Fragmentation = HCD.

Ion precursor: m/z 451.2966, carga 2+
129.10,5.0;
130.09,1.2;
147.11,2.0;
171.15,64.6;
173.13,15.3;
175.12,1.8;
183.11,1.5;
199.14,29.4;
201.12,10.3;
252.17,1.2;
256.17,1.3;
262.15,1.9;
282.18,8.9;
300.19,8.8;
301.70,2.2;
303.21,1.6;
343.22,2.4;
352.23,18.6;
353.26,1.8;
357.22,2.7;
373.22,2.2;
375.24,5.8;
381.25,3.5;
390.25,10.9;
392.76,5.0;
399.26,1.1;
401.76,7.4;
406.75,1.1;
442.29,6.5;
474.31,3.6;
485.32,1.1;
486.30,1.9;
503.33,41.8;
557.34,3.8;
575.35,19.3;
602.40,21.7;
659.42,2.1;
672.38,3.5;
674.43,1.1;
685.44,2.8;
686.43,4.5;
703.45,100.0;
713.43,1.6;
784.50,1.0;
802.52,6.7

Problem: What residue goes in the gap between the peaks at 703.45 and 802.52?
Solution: Gap of 99.07 observed, consistent with residue mass 99.07 for valine (V).

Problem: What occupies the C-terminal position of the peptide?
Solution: K = lysine.

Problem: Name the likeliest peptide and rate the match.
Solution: VVTVISRK
Match probability: 99%

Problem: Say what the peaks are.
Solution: y1-H2O 129.10, y1-NH3 130.09, y1 147.11, a2 171.15, internal VT-CO 173.13, internal VT-H2O 183.11, b2 199.14, internal VT 201.12, y4 2+ 252.17, b3-H2O 282.18, b3 300.19, y5 2+ 301.70, y2 303.21, y6-H2O 2+ 343.22, y6 2+ 352.23, y3-NH3 373.22, b4-H2O 381.25, y3 390.25, y7-H2O 2+ 392.76, b4 399.26, y7 2+ 401.76, prec-H2O 2+ 442.29, y4-H2O 485.32, y4-NH3 486.30, y4 503.33, y5 602.40, y6-H2O 685.44, y6-NH3 686.43, y6 703.45, y7-H2O 784.50, y7 802.52

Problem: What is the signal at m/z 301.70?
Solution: The peak at m/z 301.70 is assigned to y5 2+, which represents the last 5 residues (VISRK), charge 2+.

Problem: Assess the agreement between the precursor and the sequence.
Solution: By calculation the m/z is 451.2951, which means an error of +3.3 ppm.

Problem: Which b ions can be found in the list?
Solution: b2, b3 and b4.

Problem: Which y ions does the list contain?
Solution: y1, y2, y3, y4, y5, y6 and y7.